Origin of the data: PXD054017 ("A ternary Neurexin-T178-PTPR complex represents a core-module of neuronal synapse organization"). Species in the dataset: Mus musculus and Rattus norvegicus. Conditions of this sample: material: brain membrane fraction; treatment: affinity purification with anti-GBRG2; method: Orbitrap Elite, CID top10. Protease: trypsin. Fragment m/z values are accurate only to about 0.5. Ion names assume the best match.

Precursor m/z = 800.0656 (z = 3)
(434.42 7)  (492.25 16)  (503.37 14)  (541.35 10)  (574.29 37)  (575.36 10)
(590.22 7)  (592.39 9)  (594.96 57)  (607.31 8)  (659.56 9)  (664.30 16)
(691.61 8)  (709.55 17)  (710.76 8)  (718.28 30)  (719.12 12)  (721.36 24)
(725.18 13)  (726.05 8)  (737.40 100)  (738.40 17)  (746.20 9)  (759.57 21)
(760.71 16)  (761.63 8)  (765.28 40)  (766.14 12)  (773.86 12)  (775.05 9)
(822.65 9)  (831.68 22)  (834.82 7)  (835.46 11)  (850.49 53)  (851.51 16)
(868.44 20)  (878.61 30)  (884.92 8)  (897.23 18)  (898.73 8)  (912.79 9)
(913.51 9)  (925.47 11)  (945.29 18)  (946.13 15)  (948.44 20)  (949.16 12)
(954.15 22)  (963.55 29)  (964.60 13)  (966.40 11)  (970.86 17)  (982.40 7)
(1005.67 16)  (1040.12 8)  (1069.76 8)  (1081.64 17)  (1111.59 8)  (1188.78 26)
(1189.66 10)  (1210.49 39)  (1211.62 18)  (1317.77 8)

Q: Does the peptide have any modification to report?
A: Yes, list trioxidation on C6.

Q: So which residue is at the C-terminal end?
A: Lysine, symbol K.

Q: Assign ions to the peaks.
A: 503.37 y4; 574.29 y5; 737.40 y6; 850.49 y7; 963.55 y8; 1188.78 y10; 594.96 y10++; 1317.77 y11; 659.56 y11++; 834.82 y14++; 878.61 y15++; 954.15 y16++; 492.25 b5; 434.42 b8++; 966.40 b9; 541.35 b10++; 1210.49 b11; 718.28 b13++; 831.68 b15++; 912.79 b16++; 1069.76 b19++; 709.55 b13-H2O++; 948.44 b9-H2O or b17++; 575.36 y5 13C; 738.40 y6 13C; 851.51 y7 13C; 964.60 y8 13C; 1189.66 y10 13C; 1211.62 b11 13C

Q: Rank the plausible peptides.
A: VAHALC(triox)SHVDEPQLLYAIENK
Estimated confidence: fairly confident, 90%

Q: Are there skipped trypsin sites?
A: It has none.

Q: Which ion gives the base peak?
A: The annotation at m/z 737.40 is y6, which stands for the last 6 residues (YAIENK), charge 1+.

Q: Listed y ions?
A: y4, y5, y6, y7, y8, y10, y11, y14, y15 and y16.